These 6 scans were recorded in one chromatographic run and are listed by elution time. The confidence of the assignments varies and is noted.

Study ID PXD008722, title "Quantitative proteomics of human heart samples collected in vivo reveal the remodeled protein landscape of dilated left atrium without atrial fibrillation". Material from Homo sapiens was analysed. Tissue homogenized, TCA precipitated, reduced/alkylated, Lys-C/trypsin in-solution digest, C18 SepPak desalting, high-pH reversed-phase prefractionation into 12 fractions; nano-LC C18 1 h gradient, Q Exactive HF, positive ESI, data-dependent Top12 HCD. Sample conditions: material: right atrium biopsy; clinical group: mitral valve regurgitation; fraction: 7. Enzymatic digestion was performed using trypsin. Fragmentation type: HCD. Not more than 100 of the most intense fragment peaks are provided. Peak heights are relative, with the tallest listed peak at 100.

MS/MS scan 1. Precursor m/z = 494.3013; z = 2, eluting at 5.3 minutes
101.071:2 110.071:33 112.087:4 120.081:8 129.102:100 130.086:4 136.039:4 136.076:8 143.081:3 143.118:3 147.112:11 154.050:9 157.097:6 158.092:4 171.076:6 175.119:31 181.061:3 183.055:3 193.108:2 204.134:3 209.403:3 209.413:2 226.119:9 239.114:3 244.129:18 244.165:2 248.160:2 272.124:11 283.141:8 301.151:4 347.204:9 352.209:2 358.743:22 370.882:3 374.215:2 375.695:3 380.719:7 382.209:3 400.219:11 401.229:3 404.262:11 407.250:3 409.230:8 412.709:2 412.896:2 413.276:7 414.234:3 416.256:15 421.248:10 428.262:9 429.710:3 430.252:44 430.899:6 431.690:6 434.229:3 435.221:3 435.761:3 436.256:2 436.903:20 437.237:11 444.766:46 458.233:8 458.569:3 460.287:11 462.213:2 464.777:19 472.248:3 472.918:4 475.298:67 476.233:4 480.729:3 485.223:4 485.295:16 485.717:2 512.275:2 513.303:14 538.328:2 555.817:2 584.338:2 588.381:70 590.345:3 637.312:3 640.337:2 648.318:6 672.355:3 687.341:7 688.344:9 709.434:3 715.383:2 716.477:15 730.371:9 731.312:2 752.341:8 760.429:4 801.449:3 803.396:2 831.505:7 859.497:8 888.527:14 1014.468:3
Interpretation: VGDKIATRK
Match probability: 99%
Could also be: none
Mods: none
Elemental formula: C42H78N14O13
Mass error: +0.8 ppm
Assigned peaks: 129.102 a2 | 588.381 y5 | 475.298 y4 | 444.766 y8^2+ | 358.743 y6^2+ | 244.129 a3 | 485.295 p-H2O^2+ | 716.477 y6 | 416.256 y7^2+ | 513.303 b5 | 888.527 y8 | 147.112 y1 | 272.124 b3 | 400.219 b4 | 404.262 y3 | 421.248 b8^2+ | 831.505 y7 | 157.097 b2 | 112.087 imm(R-NH3) | 130.086 y1-NH3 | 301.151 int. GDK | 382.209 b4-H2O | 435.761 y8-H2O^2+ | 414.234 int. GDKI | 407.250 y7-H2O^2+ | 584.338 b6 | 436.256 y8-NH3^2+

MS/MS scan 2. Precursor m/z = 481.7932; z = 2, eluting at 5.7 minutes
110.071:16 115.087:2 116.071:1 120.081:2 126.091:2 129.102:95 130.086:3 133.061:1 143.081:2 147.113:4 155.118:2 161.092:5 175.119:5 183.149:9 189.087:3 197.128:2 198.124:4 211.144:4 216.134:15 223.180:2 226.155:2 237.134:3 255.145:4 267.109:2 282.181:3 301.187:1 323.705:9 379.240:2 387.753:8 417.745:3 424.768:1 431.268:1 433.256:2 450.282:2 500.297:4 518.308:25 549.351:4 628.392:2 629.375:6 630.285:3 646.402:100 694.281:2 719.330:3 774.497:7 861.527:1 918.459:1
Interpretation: TSKPVFRK
Match probability: 99%
Could also be: none
Mods: none
Elemental formula: C44H75N13O11
Mass error: +1.0 ppm
Assigned peaks: 646.402 y5 | 129.102 y1-H2O | 216.134 int. SK | 323.705 y5^2+ | 387.753 y6^2+ | 774.497 y6 | 629.375 y5-NH3 | 161.092 a2 | 549.351 y4 | 198.124 int. SK-H2O | 500.297 int. PVFR | 147.113 y1 | 189.087 b2 | 130.086 y1-NH3 | 120.081 imm(F) | 197.128 int. PV | 379.240 y6-NH3^2+ | 433.256 y3-NH3 | 226.155 int. KP | 450.282 y3 | 431.268 y7^2+ | 861.527 y7

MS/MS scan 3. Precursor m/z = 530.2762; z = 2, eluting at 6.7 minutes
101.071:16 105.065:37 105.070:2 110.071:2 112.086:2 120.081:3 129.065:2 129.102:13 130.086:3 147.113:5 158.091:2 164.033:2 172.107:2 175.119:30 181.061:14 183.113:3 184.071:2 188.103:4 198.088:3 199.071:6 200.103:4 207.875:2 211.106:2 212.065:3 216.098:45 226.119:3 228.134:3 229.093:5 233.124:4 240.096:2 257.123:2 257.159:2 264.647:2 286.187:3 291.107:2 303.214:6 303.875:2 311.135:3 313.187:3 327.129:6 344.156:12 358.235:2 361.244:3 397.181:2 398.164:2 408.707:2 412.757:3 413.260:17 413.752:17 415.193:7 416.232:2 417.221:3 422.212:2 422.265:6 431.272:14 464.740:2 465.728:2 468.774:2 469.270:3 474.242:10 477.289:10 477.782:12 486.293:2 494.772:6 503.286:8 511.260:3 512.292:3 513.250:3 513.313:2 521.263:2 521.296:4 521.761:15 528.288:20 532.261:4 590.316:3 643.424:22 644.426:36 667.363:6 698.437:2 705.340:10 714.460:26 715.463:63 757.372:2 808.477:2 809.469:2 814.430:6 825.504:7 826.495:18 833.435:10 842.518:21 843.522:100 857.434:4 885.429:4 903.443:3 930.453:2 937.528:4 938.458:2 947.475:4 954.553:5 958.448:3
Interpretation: NNFRPQQR
Match probability: 75%
Could also be: none
Assigned peaks: 175.119 y1 | 528.288 y4 | 101.071 imm(Q) | 521.761 p-NH3^2+ | 814.430 y6-NH3 | 667.363 y5-NH3 | 229.093 b2 | 885.429 b7 | 532.261 b4 | 857.434 a7 | 511.260 y4-NH3 | 120.081 imm(F) | 212.065 b2-NH3 | 158.091 y1-NH3 | 112.086 imm(R-NH3) | 757.372 b6 | 464.740 y7-NH3^2+ | 416.232 y6^2+ | 264.647 y4^2+
Looks chimeric with: SQQALVQKR, 2+, precursor 529.31. Ions: 216.098 b2 | 303.214 y2 | 344.156 b3 | 415.193 b4 | 431.272 y3 | 643.424 y5 | 714.460 y6 | 842.518 y7

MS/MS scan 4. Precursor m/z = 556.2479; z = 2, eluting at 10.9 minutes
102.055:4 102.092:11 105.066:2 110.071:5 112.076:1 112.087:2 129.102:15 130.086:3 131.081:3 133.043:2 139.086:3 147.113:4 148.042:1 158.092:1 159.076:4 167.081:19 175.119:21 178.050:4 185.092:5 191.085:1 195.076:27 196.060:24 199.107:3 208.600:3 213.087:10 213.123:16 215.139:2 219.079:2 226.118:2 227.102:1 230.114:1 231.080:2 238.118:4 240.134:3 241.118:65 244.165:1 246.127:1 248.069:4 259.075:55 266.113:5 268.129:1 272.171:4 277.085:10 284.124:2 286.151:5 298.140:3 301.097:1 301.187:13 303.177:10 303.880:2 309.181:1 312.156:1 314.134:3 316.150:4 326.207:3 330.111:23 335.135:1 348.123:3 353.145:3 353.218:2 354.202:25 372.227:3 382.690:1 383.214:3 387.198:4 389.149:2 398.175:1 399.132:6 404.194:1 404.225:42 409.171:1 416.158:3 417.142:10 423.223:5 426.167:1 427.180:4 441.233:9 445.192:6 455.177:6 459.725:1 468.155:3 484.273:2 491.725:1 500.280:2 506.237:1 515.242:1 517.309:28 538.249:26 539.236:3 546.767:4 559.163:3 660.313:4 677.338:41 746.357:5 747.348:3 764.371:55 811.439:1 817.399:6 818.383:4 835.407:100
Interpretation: EM[Oxidation]ASC[Carbamidomethyl]ITQR
Match probability: 99%
Could also be: none
Mods: oxidation on M2 and carbamidomethylation on C5
Elemental formula: C42H74N14O17S2
Mass error: +1.3 ppm
Assigned peaks: 835.407 y7 | 764.371 y6 | 259.075 b2-H2O | 404.225 y3 | 677.338 y5 | 517.309 y4 | 330.111 b3-H2O | 175.119 y1 | 303.177 y2 | 277.085 b2 | 213.087 b2-CH4SO | 417.142 b4-H2O | 817.399 y7-H2O | 286.151 y2-NH3 | 746.357 y6-H2O | 102.055 a1 | 159.076 int. AS | 387.198 y3-NH3 | 248.069 int. SC[Carbamidomethyl] | 660.313 y5-NH3 | 818.383 y7-NH3 | 348.123 b3 | 131.081 int. AS-CO | 747.348 y6-NH3 | 219.079 int. M[Oxidation]A | 133.043 imm(C(cam)) | 112.087 imm(R-NH3) | 215.139 int. IT | 284.124 b3-CH4SO | 500.280 y4-NH3 | 491.725 y8^2+ | 382.690 y6^2+ | 459.725 y8-CH4SO^2+ | 158.092 y1-NH3 | 191.085 int. M[Oxidation]A-CO | 230.114 int. TQ

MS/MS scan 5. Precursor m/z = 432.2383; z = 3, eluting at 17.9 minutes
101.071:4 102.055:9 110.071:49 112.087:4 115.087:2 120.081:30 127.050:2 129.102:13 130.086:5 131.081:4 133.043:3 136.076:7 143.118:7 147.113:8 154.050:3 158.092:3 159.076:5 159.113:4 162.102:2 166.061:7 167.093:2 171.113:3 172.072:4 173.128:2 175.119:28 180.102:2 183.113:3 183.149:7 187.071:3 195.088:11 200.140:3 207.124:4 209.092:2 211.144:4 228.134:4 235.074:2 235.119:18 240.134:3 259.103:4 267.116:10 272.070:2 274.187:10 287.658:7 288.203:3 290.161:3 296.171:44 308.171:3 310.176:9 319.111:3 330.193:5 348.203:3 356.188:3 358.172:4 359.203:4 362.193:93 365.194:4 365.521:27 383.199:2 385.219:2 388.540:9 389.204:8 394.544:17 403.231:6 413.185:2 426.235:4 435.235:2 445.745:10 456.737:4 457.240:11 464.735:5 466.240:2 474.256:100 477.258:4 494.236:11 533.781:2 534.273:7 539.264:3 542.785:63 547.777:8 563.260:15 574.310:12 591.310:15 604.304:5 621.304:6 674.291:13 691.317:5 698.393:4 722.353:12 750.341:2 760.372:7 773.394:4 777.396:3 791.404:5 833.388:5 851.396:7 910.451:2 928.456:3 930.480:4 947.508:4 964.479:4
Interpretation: LPHGLGEPYRR
Match probability: 99%
Could also be: none
Mods: none
Elemental formula: C58H91N19O15
Mass error: -0.9 ppm
Assigned peaks: 474.256 y8^2+ | 362.193 y9^3+ | 542.785 y9^2+ | 110.071 imm(H) | 296.171 y4^2+ | 175.119 y1 | 235.119 int. PH | 394.544 y10^3+ | 591.310 y10^2+ | 574.310 y4-NH3 | 195.088 int. HG | 445.745 y7^2+ | 102.055 imm(E) | 389.204 y6^2+ | 183.149 a2 | 287.658 y4-NH3^2+ | 136.076 imm(Y) | 143.118 int. GL-CO | 534.273 y9-NH3^2+ | 760.372 y6-NH3 | 159.076 int. GE-CO | 330.193 b3-H2O | 207.124 int. PH-CO | 930.480 y8-NH3 | 112.087 imm(R-NH3) | 426.235 p-H2O^3+ | 947.508 y8 | 228.134 int. GLG | 477.258 y3-NH3 | 211.144 b2 | 365.194 int. HGLG | 964.479 b9 | 158.092 y1-NH3 | 308.171 int. HGL | 348.203 b3 | 187.071 int. GE | 777.396 y6 | 171.113 int. GL | 167.093 int. HG-CO | 533.781 y9-H2O^2+

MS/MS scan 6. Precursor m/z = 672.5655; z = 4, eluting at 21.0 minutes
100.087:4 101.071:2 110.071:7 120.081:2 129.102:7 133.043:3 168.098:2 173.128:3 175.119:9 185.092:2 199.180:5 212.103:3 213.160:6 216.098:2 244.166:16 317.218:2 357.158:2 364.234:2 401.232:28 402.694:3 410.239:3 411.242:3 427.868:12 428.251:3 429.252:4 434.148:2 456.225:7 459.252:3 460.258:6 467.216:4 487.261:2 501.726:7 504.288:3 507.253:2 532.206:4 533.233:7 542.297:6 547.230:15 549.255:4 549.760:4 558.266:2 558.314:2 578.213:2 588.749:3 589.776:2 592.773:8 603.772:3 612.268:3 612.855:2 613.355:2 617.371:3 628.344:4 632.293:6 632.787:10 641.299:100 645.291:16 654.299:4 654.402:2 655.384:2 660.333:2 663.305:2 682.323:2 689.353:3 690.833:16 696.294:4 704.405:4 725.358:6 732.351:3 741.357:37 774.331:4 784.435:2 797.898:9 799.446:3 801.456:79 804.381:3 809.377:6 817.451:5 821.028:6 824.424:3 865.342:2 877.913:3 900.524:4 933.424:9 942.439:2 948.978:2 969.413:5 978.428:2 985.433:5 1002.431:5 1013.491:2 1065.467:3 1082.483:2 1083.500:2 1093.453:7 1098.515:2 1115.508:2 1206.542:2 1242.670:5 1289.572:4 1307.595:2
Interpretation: LLHGHMDEC[Carbamidomethyl]LTVPSGEHGEEQRR
Match probability: 99%
Could also be: none
Mods: carbamidomethylation on C9
Elemental formula: C110H175N37O38S2
Mass error: -0.4 ppm
Assigned peaks: 641.299 y11^2+ | 741.357 y13^2+ | 645.291 b11-H2O^2+ | 690.833 y12^2+ | 547.230 b9^2+ | 427.868 y11^3+ | 632.787 y11-NH3^2+ | 175.119 y1 | 797.898 y14^2+ | 933.424 b8 | 592.773 y10^2+ | 1093.453 b9 | 110.071 imm(H) | 456.225 y7^2+ | 632.293 y11-H2O^2+ | 821.028 y21^3+ | 199.180 a2 | 467.216 b8^2+ | 1289.572 b11-H2O | 654.299 b11^2+ | 549.760 y9^2+ isotope | 549.255 y9^2+ | 877.913 y15^2+ | 133.043 imm(C(cam)) | 689.353 b6 | 804.381 b7 | 402.694 b7^2+ | 603.772 b10^2+ | 732.351 y13-H2O^2+ | 1065.467 y18^2+ | 185.092 int. PS | 942.439 y16^2+ | 364.234 b3 | 1206.542 b10 | 682.323 y12-NH3^2+ | 101.071 imm(Q) | 1307.595 b11 | 558.314 b5